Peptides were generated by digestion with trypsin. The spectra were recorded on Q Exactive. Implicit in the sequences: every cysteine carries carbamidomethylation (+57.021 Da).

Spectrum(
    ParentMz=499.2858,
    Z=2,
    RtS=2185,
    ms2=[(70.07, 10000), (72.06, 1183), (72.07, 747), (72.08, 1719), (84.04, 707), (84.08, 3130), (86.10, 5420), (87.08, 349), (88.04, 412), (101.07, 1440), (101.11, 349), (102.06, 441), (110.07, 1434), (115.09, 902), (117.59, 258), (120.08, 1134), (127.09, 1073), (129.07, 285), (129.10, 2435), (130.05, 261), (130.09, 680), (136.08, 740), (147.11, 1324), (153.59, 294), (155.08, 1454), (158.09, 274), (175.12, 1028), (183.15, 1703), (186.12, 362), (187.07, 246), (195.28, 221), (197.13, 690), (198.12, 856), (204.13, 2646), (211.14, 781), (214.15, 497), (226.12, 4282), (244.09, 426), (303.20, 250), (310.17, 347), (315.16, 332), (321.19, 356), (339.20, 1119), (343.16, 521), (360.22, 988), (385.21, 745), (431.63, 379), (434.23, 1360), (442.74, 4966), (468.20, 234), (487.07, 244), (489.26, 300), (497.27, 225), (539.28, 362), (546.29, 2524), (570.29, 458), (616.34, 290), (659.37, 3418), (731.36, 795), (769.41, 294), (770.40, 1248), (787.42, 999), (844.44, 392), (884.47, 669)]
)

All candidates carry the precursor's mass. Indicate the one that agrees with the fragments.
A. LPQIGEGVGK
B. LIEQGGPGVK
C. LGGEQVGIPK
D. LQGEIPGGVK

It is A, LPQIGEGVGK. b and y ion matches: 11 for A, 4 for B, 3 for C and 5 for D.

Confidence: near certain
Fragment matches: 70.07 [Imm-P], 72.08 [Imm-V], 84.04 [Imm-E-18], 84.08 [Imm-K-17], 86.10 [Imm-L/I], 101.07 [Imm-Q], 101.11 [Imm-K], 102.06 [Imm-E], 129.10 [y1-18], 130.09 [y1-17], 147.11 [y1], 183.15 [a2], 186.12 [y2-18], 187.07 [internal GE], 198.12 [internal PQ-28], 204.13 [y2], 211.14 [b2], 226.12 [internal PQ], 244.09 [internal GEG], 303.20 [y3], 321.19 [b3-18], 339.20 [b3], 343.16 [internal GEGV], 360.22 [y4], 385.21 [y8-18^2+], 434.23 [y9-17^2+], 442.74 [y9^2+], 546.29 [y6], 659.37 [y7], 769.41 [y8-18], 770.40 [y8-17], 787.42 [y8], 884.47 [y9]